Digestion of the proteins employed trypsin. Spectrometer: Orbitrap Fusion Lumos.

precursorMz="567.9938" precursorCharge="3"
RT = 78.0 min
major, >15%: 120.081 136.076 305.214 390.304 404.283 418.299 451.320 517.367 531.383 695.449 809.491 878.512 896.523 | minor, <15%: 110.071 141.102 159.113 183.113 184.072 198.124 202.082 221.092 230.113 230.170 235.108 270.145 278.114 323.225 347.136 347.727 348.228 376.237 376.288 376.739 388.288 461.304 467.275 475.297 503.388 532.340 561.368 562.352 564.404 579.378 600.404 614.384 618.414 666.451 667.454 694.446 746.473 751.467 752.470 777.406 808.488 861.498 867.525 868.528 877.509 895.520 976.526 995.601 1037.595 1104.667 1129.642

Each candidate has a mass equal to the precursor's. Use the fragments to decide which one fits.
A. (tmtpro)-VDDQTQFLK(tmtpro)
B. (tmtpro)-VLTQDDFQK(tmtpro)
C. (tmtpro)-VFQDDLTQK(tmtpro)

Chosen: B ((tmtpro)-VLTQDDFQK(tmtpro)). Series b and y, matched ions: 3 for A, 8 for B and 3 for C.

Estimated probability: 0.99
Explained peaks:
451.320	y1 +K(tmtpro)
579.378	y2 +Q
404.283	b1 +(tmtpro)-V
517.367	b2 +L
618.414	b3 +T
746.473	b4 +Q
861.498	b5 +D
976.526	b6 +D
561.368	y2-H2O
562.352	y2-NH3
600.404	b3-H2O
376.288	a1
120.081	imm. F
305.214	cleaved tag